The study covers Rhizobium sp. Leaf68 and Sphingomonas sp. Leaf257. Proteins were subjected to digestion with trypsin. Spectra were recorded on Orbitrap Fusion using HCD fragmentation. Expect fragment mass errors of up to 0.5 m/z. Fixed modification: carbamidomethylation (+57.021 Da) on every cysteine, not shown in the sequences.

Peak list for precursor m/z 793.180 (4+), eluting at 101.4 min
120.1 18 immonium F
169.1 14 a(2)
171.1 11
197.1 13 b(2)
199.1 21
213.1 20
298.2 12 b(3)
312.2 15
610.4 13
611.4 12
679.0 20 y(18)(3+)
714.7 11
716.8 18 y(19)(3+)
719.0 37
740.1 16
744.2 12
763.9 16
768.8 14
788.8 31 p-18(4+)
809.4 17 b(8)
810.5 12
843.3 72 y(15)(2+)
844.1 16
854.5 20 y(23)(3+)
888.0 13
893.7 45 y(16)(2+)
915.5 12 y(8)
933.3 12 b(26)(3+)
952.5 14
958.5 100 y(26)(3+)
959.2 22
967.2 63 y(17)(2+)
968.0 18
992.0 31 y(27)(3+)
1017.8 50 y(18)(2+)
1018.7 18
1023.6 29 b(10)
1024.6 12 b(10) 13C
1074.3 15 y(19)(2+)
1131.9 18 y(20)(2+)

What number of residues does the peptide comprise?
Residue count: 29.

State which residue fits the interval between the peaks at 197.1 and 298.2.
The step is 101.1; threonine (T) has residue mass 101.0 and matches it.

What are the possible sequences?
VPTPDVSLVDLTFTPARDTTKEEVNAILK
Match probability: 0.99

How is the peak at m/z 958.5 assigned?
It is y(26)(3+) at m/z 958.5: the last 26 residues (PDVSLVDLTFTPARDTTKEEVNAILK), charge 3+.

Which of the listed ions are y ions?
y8, y15, y16, y17, y18, y19, y20, y23, y26 and y27.

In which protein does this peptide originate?
Type I glyceraldehyde-3-phosphate dehydrogenase (gap, A0ABU5LNN3, Sphingomonas sanguinis), residues 235 to 263; the same sequence is also encoded elsewhere (other genes: 1).